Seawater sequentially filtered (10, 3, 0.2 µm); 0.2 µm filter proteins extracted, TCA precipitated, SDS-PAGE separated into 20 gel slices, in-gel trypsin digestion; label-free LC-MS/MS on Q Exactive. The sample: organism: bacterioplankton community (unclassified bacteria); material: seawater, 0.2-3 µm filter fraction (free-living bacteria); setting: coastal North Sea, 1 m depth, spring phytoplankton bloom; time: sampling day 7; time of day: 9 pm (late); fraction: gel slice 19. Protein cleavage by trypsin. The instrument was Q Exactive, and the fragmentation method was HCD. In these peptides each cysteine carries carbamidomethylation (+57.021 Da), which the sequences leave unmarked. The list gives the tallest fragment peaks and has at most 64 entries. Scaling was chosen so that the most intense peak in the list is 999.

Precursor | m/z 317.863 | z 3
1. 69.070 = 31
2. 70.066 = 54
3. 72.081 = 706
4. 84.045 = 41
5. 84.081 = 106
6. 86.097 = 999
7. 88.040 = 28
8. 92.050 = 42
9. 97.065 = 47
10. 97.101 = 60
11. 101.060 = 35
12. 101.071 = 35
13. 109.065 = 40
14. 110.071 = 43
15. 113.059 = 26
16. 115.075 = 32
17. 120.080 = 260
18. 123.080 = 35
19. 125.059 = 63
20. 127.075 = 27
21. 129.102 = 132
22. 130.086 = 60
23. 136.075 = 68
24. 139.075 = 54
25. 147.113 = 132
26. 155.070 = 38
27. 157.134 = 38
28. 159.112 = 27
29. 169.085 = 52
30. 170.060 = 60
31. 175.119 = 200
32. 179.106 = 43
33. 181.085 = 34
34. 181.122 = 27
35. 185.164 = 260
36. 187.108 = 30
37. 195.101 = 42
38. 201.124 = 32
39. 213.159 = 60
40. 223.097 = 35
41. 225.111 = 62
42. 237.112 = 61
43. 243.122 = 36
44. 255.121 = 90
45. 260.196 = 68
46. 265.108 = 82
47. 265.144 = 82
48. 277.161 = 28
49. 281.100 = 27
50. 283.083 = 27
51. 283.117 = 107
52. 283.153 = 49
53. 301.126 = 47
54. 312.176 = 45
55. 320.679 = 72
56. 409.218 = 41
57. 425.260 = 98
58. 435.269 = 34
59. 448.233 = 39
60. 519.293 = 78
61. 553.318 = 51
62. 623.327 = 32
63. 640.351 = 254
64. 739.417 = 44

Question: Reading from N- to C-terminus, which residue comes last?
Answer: R, arginine.

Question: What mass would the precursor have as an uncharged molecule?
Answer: The value is 950.567 Da, the product of (m/z − 1.00728) and 3.

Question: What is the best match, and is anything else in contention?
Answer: VIVSQLHR, 99%

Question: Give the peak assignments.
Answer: 72.081 (imm. V); 84.045 (imm. Q-NH3); 86.097 (imm. L/I); 101.071 (imm. Q); 110.071 (imm. H); 159.112 (internal VS-CO); 175.119 (y1); 185.164 (a2); 187.108 (internal VS); 213.159 (b2); 277.161 (y4++); 312.176 (y2); 320.679 (y5++); 425.260 (y3); 553.318 (y4); 623.327 (y5-NH3); 640.351 (y5); 739.417 (y6)

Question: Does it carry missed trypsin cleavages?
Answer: Zero missed sites.

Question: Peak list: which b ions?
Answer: b2.

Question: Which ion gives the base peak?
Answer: Identity of m/z 86.097: imm. L/I - the immonium ion of leucine or isoleucine.